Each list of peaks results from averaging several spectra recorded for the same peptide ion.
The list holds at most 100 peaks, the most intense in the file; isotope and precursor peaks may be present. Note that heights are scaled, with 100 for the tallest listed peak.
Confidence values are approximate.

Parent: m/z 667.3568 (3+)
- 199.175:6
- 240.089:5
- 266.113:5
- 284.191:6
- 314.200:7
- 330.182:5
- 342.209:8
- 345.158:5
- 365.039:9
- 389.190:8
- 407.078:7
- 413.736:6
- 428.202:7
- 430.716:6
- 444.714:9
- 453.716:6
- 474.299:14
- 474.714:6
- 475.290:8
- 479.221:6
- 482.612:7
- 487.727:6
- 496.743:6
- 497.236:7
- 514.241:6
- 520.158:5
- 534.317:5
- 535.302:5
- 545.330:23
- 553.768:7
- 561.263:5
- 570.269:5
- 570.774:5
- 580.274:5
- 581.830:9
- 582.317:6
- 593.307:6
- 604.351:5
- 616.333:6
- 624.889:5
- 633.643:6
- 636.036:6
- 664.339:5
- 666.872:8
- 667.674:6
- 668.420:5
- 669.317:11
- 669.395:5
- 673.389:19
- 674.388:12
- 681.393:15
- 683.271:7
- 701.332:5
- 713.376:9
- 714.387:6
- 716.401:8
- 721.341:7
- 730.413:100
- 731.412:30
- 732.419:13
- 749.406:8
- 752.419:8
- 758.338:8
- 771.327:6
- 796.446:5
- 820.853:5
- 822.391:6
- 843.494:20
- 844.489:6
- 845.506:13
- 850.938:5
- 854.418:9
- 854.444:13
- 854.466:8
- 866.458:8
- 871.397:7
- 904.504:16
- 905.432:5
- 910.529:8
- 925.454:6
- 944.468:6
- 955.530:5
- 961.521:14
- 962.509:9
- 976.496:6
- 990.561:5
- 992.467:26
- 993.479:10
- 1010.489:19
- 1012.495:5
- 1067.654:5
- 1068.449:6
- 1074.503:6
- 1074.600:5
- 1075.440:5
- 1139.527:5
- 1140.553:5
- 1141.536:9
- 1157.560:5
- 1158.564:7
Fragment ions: 474.299 [y(4)+], 545.330 [y(5)+ +A], 673.389 [y(6)+ +Q], 730.413 [y(7)+ +G], 843.494 [y(8)+ +L], 990.561 [y(9)+ +F], 593.307 [b(6)+], 721.341 [b(7)+ +Q], 822.391 [b(8)+ +T], 1010.489 [b(10)+ +TS], 1157.560 [b(11)+ +F], 664.339 [b(13)++ +LG], 713.376 [y(7)-NH3+], 413.736 [y(8)-NH3++], 905.432 [b(9)-H2O+], 453.716 [b(9)-NH3++], 992.467 [b(10)-H2O+], 496.743 [b(10)-H2O++], 497.236 [b(10)-NH3++], 1139.527 [b(11)-H2O+], 1140.553 [b(11)-NH3+], 570.269 [b(11)-H2O++], 570.774 [b(11)-NH3++], 904.504 [b(18)-H2O++], 284.191 [int ALV], 674.388 [y(6)+ M+1], 714.387 [y(7)-NH3+ M+1], 731.412 [y(7)+ M+1], 732.419 [y(7)+ M+2], 844.489 [y(8)+ M+1], 993.479 [b(10)-H2O+ M+1], 1158.564 [b(11)+ M+1]
Interpretation: (ac)-AASALHQTTSFLGQALVSR (prob. 99%)
Modified residues: acetylation on the N-terminus; Elemental formula: C87H142N26O28; Intensity explained: 47%; Order not fixed by the main ion series: A1-H6, T9-S10, L16-R19

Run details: Derived from Zea mays. For these spectra the fragmentation method was CID.